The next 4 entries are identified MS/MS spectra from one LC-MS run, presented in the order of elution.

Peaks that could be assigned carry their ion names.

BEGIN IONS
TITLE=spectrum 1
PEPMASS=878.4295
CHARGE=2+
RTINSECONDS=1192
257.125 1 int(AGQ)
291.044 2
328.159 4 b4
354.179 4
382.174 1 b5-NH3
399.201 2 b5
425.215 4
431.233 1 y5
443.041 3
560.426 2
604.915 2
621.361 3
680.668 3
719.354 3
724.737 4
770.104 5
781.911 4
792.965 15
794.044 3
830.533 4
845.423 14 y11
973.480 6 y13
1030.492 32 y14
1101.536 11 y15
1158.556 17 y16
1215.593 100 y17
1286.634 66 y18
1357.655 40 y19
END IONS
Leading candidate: AAGQAAAGGAGGAGGAAGTAGGAR (probable, 90%)
Mods: none; Explained intensity: 83%

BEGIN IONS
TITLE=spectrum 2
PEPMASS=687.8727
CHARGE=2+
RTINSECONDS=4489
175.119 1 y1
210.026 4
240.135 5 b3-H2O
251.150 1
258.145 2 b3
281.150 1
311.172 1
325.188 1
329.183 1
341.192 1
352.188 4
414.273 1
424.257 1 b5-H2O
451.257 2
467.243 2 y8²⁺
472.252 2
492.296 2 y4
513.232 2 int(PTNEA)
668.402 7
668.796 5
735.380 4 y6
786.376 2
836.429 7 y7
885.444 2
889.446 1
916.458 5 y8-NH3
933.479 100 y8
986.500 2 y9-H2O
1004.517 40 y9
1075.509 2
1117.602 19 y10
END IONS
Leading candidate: GTVLAPTNEAFVR (confident, 99%)
Mods: none; Explained intensity: 83%

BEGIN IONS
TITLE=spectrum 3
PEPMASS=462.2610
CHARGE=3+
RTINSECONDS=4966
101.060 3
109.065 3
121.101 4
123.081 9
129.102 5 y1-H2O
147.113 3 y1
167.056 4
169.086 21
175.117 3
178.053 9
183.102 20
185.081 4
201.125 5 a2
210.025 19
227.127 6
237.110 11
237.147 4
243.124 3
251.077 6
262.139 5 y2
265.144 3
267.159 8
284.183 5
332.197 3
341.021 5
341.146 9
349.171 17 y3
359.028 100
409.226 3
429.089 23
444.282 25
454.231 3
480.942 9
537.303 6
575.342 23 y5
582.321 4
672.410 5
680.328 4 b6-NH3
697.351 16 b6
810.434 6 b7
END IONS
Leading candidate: DLKPENILLSDK (probable, 90%)
Mods: none; Explained intensity: 20%

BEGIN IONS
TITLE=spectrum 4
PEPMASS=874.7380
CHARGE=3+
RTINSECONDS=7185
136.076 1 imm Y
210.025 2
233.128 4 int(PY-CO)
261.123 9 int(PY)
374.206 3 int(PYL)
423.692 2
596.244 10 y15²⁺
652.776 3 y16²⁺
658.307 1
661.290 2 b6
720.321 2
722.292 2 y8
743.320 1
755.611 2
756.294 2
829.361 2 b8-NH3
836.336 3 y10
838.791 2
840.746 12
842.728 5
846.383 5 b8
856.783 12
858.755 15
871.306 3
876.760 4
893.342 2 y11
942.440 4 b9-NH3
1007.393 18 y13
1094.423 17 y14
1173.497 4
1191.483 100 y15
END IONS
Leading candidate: SM(ox)QNLANALVPYLPSGGGGGGGGDDSSK (probable, 90%)
Mods: oxidation on M2; Explained intensity: 72%

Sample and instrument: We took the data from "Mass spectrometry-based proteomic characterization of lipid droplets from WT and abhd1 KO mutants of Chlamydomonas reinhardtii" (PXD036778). Sample origin: Chlamydomonas reinhardtii. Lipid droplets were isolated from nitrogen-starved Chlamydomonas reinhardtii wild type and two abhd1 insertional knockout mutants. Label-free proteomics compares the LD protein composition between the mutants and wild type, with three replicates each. Experimental condition: material: isolated lipid droplets; treatment: nitrogen starvation; genotype: wild type. Digestion of the proteins employed trypsin. Instrument | Q Exactive HF.